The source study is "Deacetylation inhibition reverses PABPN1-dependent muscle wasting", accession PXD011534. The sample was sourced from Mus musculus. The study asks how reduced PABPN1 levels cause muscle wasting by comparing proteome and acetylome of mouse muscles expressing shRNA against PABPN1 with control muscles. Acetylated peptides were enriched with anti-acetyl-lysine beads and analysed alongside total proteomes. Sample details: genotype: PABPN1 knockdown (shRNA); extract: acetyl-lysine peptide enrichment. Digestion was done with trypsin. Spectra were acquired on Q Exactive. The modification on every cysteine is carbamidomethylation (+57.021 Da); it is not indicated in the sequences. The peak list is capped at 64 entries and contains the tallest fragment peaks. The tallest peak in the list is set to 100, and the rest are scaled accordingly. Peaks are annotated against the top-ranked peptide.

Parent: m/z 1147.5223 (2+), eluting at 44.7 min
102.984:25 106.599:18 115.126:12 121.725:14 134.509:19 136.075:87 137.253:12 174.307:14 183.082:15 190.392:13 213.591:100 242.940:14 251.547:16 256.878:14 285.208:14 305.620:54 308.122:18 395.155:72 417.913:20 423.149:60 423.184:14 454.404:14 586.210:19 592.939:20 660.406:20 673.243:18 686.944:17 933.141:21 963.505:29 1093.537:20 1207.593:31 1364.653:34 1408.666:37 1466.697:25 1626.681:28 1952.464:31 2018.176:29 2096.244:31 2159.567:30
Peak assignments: {"136.075": "immonium Y", "308.122": "int(SGY)", "395.155": "a(4)", "423.149": "b(4)", "586.210": "b(5)", "660.406": "y(5)", "673.243": "b(6)", "1093.537": "y(10)", "1207.593": "y(11)"}
Ranked matches:
1. DSGYYSLTAENSSGSDTQK(carb)IK	very weak
2. DSGYYSLTAENSSGSDTQKIK(carb)	very weak
Observed mass: 2293.030 Da